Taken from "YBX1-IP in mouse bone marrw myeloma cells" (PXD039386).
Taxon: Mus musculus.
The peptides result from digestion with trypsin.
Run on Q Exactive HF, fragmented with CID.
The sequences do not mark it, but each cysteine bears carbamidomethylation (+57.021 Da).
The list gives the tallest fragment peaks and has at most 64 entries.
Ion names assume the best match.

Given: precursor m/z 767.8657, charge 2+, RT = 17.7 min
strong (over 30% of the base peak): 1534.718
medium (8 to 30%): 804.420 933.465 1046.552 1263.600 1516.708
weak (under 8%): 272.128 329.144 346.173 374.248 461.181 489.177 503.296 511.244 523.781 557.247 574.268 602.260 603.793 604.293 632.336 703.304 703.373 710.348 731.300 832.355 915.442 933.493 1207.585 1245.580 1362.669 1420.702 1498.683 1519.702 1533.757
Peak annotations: 374.248 = y3; 503.296 = y4; 632.336 = y5; 703.373 = y6; 804.420 = y7; 933.465 = y8; 1046.552 = y9; 523.781 = y9^2; 603.793 = y10^2; 1263.600 = y11; 1362.669 = y12; 710.348 = y13^2; 272.128 = b3; 329.144 = b4; 489.177 = b5; 602.260 = b6; 731.300 = b7; 832.355 = b8; 1245.580 = y11-18; 461.181 = a5; 574.268 = a6; 703.304 = a7; 1534.718 = p; 604.293 = y10^2 13C
Proposed peptide: DGVGCLETAEEAKR
Posterior probability: 0.99
Modified residues: only the fixed ones; Backbone bonds with an ion: 11 of 13; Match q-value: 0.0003; Precursor neutral mass: 1533.717 Da; Cleavage: one end was not made by the enzyme